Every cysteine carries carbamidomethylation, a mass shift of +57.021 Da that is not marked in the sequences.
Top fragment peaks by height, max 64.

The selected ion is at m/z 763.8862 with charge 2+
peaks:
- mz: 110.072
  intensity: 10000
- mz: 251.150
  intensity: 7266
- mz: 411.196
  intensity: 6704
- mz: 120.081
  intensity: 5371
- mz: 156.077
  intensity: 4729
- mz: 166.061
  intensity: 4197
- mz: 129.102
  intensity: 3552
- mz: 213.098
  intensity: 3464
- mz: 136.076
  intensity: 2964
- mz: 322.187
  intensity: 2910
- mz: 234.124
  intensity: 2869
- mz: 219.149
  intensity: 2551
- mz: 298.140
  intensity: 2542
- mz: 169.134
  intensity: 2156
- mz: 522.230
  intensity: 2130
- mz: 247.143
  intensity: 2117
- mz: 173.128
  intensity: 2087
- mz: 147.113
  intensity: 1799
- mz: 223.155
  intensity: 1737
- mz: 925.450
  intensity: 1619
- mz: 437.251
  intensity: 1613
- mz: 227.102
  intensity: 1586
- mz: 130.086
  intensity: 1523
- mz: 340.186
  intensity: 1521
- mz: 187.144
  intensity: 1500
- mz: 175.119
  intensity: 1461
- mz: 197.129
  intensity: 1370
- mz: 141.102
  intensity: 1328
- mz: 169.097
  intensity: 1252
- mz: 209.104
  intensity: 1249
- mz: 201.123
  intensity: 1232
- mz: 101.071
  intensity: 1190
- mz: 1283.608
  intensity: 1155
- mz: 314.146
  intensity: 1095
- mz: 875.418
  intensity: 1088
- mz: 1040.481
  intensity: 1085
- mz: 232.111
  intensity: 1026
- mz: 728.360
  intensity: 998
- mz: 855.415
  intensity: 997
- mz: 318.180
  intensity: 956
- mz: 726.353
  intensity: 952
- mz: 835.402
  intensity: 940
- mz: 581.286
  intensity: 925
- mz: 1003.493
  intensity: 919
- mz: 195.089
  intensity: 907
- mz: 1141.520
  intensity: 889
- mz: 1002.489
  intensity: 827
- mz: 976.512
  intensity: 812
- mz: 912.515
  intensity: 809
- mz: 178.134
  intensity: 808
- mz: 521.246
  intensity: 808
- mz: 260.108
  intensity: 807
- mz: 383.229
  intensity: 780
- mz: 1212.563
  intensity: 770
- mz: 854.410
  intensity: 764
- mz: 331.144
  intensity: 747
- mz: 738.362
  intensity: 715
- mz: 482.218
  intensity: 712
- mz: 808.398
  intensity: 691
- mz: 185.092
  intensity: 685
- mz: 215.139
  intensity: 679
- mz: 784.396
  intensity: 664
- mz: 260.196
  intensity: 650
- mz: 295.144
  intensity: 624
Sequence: IHACVFFIQPTGH
Confidence: near certain, 99%
Formula: C71H103N19O17S | Precursor mass error: +5.1 ppm | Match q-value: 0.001 | Source protein: Cell division control protein 3 (NCU08297, V5IMG4) | Location: 194-206 | Peptide ends: one end was not made by the enzyme | Order taken from the database: I1-H2, I8-Q9
Ion assignments: [(156.077, "y1 +H"), (213.098, "y2 +G"), (314.146, "y3 +T"), (411.196, "y4 +P"), (251.150, "b2 +IH"), (322.187, "b3 +A"), (482.218, "b4 +C"), (581.286, "b5 +V"), (728.360, "b6 +F"), (875.418, "b7 +F"), (195.089, "y2-H2O"), (521.246, "y5-H2O"), (522.230, "y5-NH3"), (223.155, "a2"), (209.104, "int. HA"), (219.149, "int. VF-CO"), (232.111, "int. CV-CO"), (247.143, "int. VF"), (260.108, "int. CV"), (295.144, "int. FF"), (331.144, "int. ACV"), (101.071, "Imm-Q"), (110.072, "Imm-H"), (120.081, "Imm-F")]

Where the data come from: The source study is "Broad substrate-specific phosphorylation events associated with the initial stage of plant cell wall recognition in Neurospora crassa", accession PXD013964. Source organism: Neurospora crassa. Sample conditions: strain: FGSC 2489; genotype: wild type; medium: Vogel's salts, pre-grown on 2% sucrose; treatment: glucomannodextrins; dose: 2 mM; time: 2 minute. The digestion used trypsin. Acquisition was done on Q Exactive.